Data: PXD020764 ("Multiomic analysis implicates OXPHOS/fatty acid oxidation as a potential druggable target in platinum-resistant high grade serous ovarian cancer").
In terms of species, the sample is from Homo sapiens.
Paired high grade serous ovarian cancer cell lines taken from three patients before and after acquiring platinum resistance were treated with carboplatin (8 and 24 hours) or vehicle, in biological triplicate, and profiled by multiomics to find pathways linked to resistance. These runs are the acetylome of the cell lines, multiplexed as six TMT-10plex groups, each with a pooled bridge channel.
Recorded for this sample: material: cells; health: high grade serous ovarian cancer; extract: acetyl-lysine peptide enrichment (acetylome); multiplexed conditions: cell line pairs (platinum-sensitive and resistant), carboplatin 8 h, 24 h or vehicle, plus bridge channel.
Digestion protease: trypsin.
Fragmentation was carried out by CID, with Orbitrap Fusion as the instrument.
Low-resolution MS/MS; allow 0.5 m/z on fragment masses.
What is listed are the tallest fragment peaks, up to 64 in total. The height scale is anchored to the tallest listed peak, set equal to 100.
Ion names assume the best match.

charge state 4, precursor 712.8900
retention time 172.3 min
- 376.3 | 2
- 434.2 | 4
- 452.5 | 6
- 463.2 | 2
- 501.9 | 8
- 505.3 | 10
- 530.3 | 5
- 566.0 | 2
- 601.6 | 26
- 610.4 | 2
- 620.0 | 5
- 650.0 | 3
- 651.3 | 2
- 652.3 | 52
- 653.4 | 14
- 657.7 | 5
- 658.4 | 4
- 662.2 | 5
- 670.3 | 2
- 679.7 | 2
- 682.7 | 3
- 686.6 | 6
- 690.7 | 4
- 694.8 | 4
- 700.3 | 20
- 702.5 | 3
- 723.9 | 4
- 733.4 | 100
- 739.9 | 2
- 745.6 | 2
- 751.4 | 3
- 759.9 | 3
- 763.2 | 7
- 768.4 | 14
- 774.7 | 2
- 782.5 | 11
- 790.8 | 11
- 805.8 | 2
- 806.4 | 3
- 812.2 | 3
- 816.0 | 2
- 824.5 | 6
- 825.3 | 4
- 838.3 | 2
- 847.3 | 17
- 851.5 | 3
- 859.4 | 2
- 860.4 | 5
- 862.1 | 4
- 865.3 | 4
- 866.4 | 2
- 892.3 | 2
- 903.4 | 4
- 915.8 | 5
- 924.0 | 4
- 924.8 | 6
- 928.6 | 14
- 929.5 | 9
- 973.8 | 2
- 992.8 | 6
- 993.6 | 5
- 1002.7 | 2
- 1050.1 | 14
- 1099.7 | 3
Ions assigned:
  434.2 y3
  501.9 b8²⁺
  505.3 y4
  601.6 b10²⁺
  652.3 y5
  653.4 y5 13C
  733.4 b5 or y6-H2O
  751.4 y6
  790.8 b14²⁺
  824.5 y14²⁺
  847.3 b15²⁺ or y7-H2O
  903.4 b7
  924.0 y16²⁺
  928.6 b16²⁺
  1002.7 b8
  1050.1 b18²⁺ or y19-NH3²⁺
Candidate sequences:
* [TMT6plex]-STTTIGLVQALGAHLYQNVFAC[Carbamidomethyl]VR (99%)
Monoisotopic mass: 2847.5268 Da | Explained intensity: 58% | Bond coverage: 9 of 23 | Organism: Homo sapiens | Neutral mass: 2847.531 Da | Order taken from the database: S1-L7, Q9-A10, L11-H14, L15-Y16, Q17-N18, C22-R24